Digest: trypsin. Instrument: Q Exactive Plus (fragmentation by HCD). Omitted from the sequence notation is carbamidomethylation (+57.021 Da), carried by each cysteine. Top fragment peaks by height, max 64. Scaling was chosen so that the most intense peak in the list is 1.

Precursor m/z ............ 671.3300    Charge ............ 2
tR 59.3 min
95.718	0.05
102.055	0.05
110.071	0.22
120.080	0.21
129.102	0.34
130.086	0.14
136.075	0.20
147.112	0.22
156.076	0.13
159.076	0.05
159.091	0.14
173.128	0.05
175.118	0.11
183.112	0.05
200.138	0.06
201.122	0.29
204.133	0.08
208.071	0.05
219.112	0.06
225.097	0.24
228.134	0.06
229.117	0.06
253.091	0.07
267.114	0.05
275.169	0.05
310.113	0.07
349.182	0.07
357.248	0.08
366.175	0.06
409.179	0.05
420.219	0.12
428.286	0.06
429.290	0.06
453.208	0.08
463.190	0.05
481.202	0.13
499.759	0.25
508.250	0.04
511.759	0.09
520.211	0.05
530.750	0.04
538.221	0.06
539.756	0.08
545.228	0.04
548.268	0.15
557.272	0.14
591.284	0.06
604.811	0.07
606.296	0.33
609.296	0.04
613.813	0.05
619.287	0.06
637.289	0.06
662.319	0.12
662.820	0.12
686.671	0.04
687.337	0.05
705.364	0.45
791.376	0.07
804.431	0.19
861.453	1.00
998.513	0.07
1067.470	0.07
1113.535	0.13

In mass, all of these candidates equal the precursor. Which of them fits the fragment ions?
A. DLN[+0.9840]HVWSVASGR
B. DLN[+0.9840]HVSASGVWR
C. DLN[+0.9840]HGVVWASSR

Final answer: C, DLN[+0.9840]HGVVWASSR. b and y ions that find a matching peak: 9 for A, 9 for B and 16 for C.

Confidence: firm, 99%
Annotation: 175.118 [y1], 349.182 [y3], 420.219 [y4], 606.296 [y5], 705.364 [y6], 804.431 [y7], 861.453 [y8], 998.513 [y9], 499.759 [y9^2+], 1113.535 [y10], 557.272 [y10^2+], 613.813 [y11^2+], 229.117 [b2], 481.202 [b4], 538.221 [b5], 637.289 [b6], 548.268 [y10-18^2+], 604.811 [y11-18^2+], 463.190 [b4-18], 520.211 [b5-18], 453.208 [b8-17^2+], 201.122 [a2], 609.296 [a6], 662.319 [precursor-18^2+], 662.820 [precursor-17^2+], 159.076 [internal-AS], 225.097 [internal-N[+0.9840]H-28], 253.091 [internal-N[+0.9840]H], 310.113 [internal-N[+0.9840]HG], 366.175 [internal-LN[+0.9840]H], 409.179 [internal-N[+0.9840]HGV], 110.071 [imm. H], 159.091 [imm. W]